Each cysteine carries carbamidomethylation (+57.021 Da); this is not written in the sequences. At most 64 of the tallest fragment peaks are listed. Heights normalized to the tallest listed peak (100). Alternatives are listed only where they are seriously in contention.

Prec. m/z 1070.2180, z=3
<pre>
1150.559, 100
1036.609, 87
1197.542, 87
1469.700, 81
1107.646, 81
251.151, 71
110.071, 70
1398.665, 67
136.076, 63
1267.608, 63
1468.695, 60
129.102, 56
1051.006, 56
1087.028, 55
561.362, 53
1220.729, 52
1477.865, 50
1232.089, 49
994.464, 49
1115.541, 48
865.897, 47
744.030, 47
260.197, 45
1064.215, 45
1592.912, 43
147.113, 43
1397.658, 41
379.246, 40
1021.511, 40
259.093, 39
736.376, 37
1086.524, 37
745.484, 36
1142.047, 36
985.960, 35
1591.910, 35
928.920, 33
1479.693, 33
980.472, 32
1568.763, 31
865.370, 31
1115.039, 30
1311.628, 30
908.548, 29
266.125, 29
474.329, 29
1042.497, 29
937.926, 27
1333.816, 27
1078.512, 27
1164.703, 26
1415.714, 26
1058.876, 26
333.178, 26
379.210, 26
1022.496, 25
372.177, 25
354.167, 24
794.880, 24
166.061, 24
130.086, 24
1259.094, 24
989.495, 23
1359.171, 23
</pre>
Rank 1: no peptide assigned

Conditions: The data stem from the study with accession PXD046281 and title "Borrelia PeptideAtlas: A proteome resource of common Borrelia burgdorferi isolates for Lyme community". The sample material stems from Borreliella burgdorferi. Sample details: run type: fraction series; strain: B31-5A4; extract: total proteome, high pH reversed-phase fractionation; fraction: fraction 11.